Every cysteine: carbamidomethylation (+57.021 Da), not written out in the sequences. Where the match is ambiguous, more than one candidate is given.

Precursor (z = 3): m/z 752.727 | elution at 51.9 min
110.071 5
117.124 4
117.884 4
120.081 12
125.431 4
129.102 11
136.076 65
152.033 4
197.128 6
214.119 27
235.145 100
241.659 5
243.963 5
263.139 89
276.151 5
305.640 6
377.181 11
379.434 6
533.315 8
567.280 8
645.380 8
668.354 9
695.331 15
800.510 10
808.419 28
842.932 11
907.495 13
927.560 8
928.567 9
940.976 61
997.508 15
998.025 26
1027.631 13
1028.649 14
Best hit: YVLPVKLEM(ox)EMVIQQYEK (0.55); or YVLPVKLEMEM(ox)VIQQYEK (0.35)
Same sequence; the site is what is uncertain.
Protein match: Transmembrane protein 266 (TMEM266, Q2M3C6)
Position in protein: 211-228
Species: Homo sapiens
Matched peaks for the first candidate:
110.071 5 n/a
117.124 4 n/a
117.884 4 n/a
120.081 12 n/a
125.431 4 n/a
129.102 11 y1-H2O
136.076 65 Imm-Y
152.033 4 n/a
197.128 6 internal-PV
214.119 27 n/a
235.145 100 a2
241.659 5 n/a
243.963 5 n/a
263.139 89 b2
276.151 5 y2
305.640 6 n/a
377.181 11 n/a
379.434 6 n/a
533.315 8 n/a
567.280 8 y4
645.380 8 n/a
668.354 9 n/a
695.331 15 y5
800.510 10 n/a
808.419 28 y6
842.932 11 y13++
907.495 13 y7
927.560 8 n/a
928.567 9 n/a
940.976 61 y15++
997.508 15 y16++
998.025 26 n/a
1027.631 13 n/a
1028.649 14 n/a

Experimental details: The sample was taken from Homo sapiens. Fragmentation was carried out by HCD.